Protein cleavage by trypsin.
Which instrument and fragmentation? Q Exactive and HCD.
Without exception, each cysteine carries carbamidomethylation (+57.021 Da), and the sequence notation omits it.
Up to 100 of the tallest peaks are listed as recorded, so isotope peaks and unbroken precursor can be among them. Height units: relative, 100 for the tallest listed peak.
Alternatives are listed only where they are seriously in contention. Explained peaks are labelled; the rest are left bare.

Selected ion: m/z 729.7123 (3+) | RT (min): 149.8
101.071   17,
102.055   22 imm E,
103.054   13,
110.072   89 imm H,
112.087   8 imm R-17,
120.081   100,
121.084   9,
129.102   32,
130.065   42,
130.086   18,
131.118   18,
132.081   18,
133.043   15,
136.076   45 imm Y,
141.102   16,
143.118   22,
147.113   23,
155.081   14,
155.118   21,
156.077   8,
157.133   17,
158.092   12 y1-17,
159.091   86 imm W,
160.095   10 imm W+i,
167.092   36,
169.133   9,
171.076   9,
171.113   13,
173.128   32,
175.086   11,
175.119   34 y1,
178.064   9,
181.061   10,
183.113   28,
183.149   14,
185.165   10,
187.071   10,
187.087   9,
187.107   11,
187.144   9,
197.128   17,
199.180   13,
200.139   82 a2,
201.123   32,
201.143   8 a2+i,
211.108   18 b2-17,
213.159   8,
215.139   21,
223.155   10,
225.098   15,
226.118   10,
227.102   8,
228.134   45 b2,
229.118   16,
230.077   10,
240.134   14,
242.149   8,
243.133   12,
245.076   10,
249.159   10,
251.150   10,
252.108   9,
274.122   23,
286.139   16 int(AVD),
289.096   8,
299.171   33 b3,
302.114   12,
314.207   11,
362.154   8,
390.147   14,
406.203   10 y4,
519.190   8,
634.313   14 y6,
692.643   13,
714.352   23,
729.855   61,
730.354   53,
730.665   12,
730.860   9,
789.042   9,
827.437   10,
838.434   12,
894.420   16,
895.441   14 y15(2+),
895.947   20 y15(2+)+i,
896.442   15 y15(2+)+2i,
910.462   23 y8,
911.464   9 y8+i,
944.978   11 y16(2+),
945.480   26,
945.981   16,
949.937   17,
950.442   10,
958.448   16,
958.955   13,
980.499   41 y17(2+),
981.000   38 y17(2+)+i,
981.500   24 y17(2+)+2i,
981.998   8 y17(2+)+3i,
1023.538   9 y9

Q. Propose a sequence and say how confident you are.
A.
#1 NLAVDWLTNHLYIVESGSR 99%

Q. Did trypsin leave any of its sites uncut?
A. It has none.